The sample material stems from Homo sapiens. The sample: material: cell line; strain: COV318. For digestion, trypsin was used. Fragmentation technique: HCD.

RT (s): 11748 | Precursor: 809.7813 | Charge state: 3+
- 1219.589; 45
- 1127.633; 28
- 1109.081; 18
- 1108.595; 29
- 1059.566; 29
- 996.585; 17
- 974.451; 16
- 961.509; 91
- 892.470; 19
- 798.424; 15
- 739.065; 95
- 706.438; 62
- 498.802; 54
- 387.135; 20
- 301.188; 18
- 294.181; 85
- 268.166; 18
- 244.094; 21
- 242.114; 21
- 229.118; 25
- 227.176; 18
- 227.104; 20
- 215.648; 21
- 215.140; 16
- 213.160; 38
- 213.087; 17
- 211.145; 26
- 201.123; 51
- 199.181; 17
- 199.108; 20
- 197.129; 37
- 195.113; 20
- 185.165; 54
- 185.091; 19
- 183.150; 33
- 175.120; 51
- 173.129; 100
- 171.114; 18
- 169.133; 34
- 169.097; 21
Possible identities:
1. VLPPVPTEGLTPDDVPALADRVR, 90%
Monoisotopic mass: 2426.3169 Da; Error: +2.1 ppm; Matched intensity: 40%; Cleavages seen: 6 of 22; Neutral mass: 2426.322 Da
Explained peaks:
175.120: y_1
185.165: a_2
213.160: b_2
215.648: y_3²⁺
268.166: int. VPA
294.181: int. PPV
498.802: y_9²⁺
739.065: y_21³⁺
961.509: y_18²⁺
1059.566: y_20²⁺